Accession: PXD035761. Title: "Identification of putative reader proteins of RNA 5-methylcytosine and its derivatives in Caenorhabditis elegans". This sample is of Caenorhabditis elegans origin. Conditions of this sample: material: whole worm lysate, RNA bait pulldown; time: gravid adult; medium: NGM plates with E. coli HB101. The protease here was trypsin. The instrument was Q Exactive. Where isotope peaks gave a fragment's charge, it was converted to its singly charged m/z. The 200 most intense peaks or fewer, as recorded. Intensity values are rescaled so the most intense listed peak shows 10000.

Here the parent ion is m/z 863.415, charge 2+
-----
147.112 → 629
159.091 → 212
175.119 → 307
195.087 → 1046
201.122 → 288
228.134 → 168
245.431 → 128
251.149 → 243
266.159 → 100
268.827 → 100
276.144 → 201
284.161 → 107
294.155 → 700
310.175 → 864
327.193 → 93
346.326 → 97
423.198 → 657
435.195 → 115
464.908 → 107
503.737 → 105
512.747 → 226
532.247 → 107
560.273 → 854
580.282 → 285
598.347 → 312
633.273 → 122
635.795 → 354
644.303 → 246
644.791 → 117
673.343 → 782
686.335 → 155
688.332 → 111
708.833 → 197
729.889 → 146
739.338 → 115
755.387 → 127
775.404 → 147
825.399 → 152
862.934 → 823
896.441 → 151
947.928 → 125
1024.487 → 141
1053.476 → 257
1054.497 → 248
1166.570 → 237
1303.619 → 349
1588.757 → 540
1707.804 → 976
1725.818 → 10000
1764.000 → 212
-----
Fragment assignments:
y1	147.112
b2	195.087
a3	266.159
b3-H2O	276.144
b3	294.155
y2	310.175
b4	423.198
b9-H2O(2+)	503.737
b9(2+)	512.747
b11-H2O(2+)	635.795
b11(2+)	644.791
b6	673.343
b12(2+)	708.833
b9	1024.487
y8	1053.476
y9	1166.570
y10	1303.619
y13	1588.757
parent	1725.818
Peptide candidates: {"HGVEHLSTYYTQYK": "99%"}
Molecular formula: C79H112N20O24
Explained intensity: 70%
Backbone bonds with an ion: 10 of 13
Protein match: Large ribosomal subunit protein eL21 (rpl-21, P34334)
Location: 22-35
Neutral mass: 1724.815 Da
Residues the ladder does not order: S7-Y9, Y10-T11